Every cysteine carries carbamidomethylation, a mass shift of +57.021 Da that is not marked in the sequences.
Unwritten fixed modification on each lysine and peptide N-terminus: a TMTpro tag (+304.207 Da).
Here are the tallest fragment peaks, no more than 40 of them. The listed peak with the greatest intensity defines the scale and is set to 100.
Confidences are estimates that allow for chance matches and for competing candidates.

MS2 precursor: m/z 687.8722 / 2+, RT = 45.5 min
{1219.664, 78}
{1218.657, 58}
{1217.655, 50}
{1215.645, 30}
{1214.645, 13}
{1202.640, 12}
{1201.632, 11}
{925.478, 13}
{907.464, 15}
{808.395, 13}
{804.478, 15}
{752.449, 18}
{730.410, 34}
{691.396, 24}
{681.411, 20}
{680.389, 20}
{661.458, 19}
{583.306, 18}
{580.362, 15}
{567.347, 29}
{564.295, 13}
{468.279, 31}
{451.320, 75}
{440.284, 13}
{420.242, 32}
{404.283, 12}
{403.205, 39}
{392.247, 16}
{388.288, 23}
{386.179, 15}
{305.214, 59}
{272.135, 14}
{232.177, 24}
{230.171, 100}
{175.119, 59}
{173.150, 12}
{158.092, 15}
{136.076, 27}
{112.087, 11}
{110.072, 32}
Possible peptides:
* YVYIENNR [almost certain, 99%]
PTMs: only the fixed ones
Formula: C56[13C]7H96N14[15N]2O18
Calculated mass: 1373.7264 Da
Mass error: +2.5 ppm
Intensity explained: 33%
Backbone bonds with an ion: 5 of 7
Neutral mass: 1373.730 Da
Residues whose order the peaks leave open: I4-E5
Fragment annotation: intact tag = 305.214, y1 = 175.119, y3 = 403.205, b3 = 730.410, b1 = 468.279, b2 = 567.347, immonium Y = 136.076, y7 = 907.464, y3-NH3 = 386.179, y1-NH3 = 158.092, y2-NH3 = 272.135, a1 = 440.284, y6 = 808.395, immonium R-NH3 = 112.087

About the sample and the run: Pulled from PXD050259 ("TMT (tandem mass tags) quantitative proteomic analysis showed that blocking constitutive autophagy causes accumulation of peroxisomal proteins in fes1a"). Species: Arabidopsis thaliana. Sample conditions: material: seedlings; medium: MS solid medium. Protein cleavage by trypsin. Note that the data were acquired on Q Exactive HF with HCD fragmentation.